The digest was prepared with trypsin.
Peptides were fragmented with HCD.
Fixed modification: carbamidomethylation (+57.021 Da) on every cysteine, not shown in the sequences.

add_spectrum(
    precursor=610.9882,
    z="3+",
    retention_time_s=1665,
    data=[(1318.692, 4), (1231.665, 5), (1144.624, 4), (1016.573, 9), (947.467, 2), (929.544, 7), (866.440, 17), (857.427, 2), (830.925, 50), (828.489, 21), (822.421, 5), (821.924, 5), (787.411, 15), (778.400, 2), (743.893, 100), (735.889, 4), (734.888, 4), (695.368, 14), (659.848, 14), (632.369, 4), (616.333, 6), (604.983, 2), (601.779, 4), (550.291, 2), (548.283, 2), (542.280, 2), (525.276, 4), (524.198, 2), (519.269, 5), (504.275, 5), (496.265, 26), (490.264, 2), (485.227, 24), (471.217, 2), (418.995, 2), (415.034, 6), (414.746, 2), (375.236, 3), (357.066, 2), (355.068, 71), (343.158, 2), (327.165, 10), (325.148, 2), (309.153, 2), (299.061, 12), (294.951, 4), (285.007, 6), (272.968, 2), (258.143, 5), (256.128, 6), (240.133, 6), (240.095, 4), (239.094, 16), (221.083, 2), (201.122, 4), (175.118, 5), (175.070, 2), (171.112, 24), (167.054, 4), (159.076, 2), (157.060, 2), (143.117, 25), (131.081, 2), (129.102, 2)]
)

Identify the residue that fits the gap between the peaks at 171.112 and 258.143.
A difference of 87.031 is observed; it matches serine (S), residue mass 87.032.

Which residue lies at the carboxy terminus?
Arginine, R.

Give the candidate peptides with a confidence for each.
#1 VASSPASSQSTPVKETVR [0.99]

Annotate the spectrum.
y1 at 175.118, y3 at 375.236, y4 at 504.275, y5 at 632.369, y7 at 828.489, y7++ at 414.746, y8 at 929.544, y9 at 1016.573, y10 at 1144.624, y11 at 1231.665, y11++ at 616.333, y12 at 1318.692, y12++ at 659.848, y13++ at 695.368, y14++ at 743.893, y15++ at 787.411, y15+++ at 525.276, y16++ at 830.925, y17++ at 866.440, b2 at 171.112, b3 at 258.143, y14-H2O++ at 734.888, y15-H2O++ at 778.400, y16-H2O++ at 821.924, y16-NH3++ at 822.421, b3-H2O at 240.133, b4-H2O at 327.165, a2 at 143.117, precursor-H2O+++ at 604.983, internal AS-CO at 131.081, internal SS-H2O at 157.060, internal AS at 159.076, internal SS at 175.070, internal TV at 201.122, internal SPA at 256.128, internal ASSP at 343.158, internal PASSQ at 471.217